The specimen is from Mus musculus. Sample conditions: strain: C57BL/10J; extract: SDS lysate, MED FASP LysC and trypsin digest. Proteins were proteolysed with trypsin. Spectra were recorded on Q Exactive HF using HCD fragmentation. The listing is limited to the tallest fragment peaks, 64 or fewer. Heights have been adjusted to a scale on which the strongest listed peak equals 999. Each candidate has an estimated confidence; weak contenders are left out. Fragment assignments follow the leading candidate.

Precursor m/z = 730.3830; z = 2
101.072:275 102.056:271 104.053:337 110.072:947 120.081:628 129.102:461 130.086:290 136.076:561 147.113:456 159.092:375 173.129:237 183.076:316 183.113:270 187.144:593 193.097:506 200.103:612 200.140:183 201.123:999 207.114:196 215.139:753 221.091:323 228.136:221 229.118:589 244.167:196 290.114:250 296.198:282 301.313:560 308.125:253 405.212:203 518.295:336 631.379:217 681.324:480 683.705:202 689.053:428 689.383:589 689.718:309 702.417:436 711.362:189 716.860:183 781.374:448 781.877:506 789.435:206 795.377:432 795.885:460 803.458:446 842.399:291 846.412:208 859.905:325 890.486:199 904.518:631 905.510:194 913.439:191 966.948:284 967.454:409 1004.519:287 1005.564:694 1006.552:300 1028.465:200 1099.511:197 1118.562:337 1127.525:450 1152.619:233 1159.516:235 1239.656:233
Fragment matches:
ion	m/z
y1	147.11
y6	702.42
y7	789.44
y8	890.49
y9	1004.52
y10	1118.56
b2	229.12
y1-H2O	129.10
y1-NH3	130.09
a2	201.12
imm(E)	102.06
Leading candidate: DIINNTSLAELEK [99%]
Mods: none
Precursor mass error: -3.5 ppm
Explained intensity: 19%
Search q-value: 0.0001
Organism: Mus musculus
Stretches of unproven order: D1-I2, L8-E12